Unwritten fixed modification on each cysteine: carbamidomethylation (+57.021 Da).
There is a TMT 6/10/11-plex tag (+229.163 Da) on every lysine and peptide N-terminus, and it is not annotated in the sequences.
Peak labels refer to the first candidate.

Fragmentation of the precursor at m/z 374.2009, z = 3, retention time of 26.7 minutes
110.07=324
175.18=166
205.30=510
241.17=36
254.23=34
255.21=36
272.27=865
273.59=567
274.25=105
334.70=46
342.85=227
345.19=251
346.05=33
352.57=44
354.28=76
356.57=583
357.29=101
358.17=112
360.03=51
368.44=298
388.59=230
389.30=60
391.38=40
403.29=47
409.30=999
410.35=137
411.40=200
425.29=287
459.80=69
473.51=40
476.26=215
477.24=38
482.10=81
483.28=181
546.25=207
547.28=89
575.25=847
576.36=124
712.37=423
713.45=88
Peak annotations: 175.18 [y1 +R]; 272.27 [y2 +P]; 409.30 [y3 +H]; 205.30 [y3^2+]; 546.25 [y4 +H]; 273.59 [y4^2+]; 388.59 [y6^2+ +MV]; 345.19 [b1 +D]; 476.26 [b2 +M]; 575.25 [b3 +V]; 712.37 [b4 +H]; 356.57 [b4^2+]; 425.29 [b5^2+ +H]; 254.23 [y2-H2O]; 255.21 [y2-NH3]; 368.44 [precursor-H2O^3+]; 110.07 [immonium H]; 410.35 [y3 M+1]; 477.24 [b2 M+1]; 576.36 [b3 M+1]; 713.45 [b4 M+1]
Possible peptides:
  DMVHHPR (0.99)
Modifications: only the fixed ones
Molecular formula: C45[13C]4H78N15[15N]O12S
Calculated mass: 1119.5810 Da
Error: -0.1 ppm
Intensity explained: 82%
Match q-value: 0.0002
Protein: Mitogen-activated protein kinase (PAPYR_8005, A0ABQ8UBN5)
Protein's organism: Paratrimastix pyriformis
Measured neutral mass: 1119.581 Da
Order not fixed by the main ion series: none

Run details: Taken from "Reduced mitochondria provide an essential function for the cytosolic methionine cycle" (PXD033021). organism=Paratrimastix pyriformis. Conditions of this sample: material: cells; tmt channels: differential centrifugation subcellular fractions (LOPIT). Protease for the digest: trypsin. The fragmentation method was CID, and the measurements were made on Orbitrap Fusion. Fragment tolerance: 0.5 m/z.